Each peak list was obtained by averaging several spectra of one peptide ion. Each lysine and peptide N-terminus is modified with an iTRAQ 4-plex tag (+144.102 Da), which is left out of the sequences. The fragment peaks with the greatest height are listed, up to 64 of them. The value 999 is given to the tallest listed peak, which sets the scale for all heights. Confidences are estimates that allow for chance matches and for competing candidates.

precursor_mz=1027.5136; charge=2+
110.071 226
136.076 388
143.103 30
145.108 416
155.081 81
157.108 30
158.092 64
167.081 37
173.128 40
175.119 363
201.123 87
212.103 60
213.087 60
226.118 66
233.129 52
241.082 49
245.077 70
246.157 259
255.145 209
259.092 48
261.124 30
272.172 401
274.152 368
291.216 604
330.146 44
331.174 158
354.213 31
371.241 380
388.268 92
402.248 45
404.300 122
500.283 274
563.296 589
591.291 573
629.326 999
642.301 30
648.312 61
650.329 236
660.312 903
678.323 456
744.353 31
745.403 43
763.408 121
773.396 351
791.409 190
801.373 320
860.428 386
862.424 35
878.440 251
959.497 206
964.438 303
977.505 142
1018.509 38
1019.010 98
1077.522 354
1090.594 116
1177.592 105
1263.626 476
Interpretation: EGPYSISVLYGDEEVPR, probability 0.99
PTMs: only the fixed ones
Calculated monoisotopic mass: 2053.0126 Da
Bonds covered: 15 of 16
Residues the ladder does not order: P3-Y4
Annotated peaks:
mz,ion
136.076,imm. Y
145.108,intact tag
155.081,int. GP
157.108,y1-H2O
158.092,y1-NH3
173.128,int. SI-CO
175.119,y1
201.123,int. SI
233.129,int. PY-CO
241.082,int. EE-H2O
245.077,int. DE
246.157,a1
255.145,y2-NH3
259.092,int. EE
261.124,int. PY
272.172,y2
274.152,b1
331.174,b2
354.213,y3-NH3
371.241,y3
500.283,y4
563.296,a4
591.291,b4
629.326,y5
650.329,a5
660.312,b5-H2O
678.323,b5
744.353,y6
763.408,a6
773.396,b6-H2O
791.409,b6
801.373,y7
860.428,b7-H2O
862.424,y15++
878.440,b7
959.497,b8-H2O
964.438,y8
977.505,b8
1018.509,prec-H2O++
1019.010,prec-NH3++
1077.522,y9
1090.594,b9
1263.626,y11

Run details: Material from Plasmodium falciparum was analysed. Precursors were fragmented using HCD.